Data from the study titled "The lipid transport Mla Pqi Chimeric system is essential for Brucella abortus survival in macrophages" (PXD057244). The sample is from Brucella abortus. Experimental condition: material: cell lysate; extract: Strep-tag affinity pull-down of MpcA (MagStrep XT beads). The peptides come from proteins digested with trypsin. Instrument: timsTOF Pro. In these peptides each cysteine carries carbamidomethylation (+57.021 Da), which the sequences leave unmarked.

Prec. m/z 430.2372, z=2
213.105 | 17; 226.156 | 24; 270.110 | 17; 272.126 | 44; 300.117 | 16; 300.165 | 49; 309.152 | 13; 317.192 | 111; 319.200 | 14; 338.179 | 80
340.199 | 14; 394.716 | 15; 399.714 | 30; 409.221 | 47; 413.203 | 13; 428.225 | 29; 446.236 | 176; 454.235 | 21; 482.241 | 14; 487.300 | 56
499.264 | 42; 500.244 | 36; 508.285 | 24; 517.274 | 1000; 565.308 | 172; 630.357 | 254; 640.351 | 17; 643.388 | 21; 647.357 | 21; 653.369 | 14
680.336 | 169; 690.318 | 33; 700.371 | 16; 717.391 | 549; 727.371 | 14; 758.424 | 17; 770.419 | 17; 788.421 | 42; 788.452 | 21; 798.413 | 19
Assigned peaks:
ion	m/z
y3 +AAR	317.192
y4 +E	446.236
y5 +A	517.274
y6 +I	630.357
y7 +S	717.391
y8 +A	788.421
y8²⁺	394.716
y3-NH3	300.165
y4-H2O	428.225
y5-H2O	499.264
y5-NH3	500.244
y7-NH3	700.371
y8-H2O	770.419
internal-AEA	272.126
Suggested sequence: AASIAEAAR
Confidence: 0.99
Modified residues: none
Monoisotopic mass: 858.4559 Da
Error: +4.6 ppm
Matched intensity: 72%
Cleavages seen: 6 of 8
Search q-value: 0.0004
Protein match: ATP synthase subunit b (atpF, Q57EX8)
Position in protein: 123-131
Stretches of unproven order: A7-R9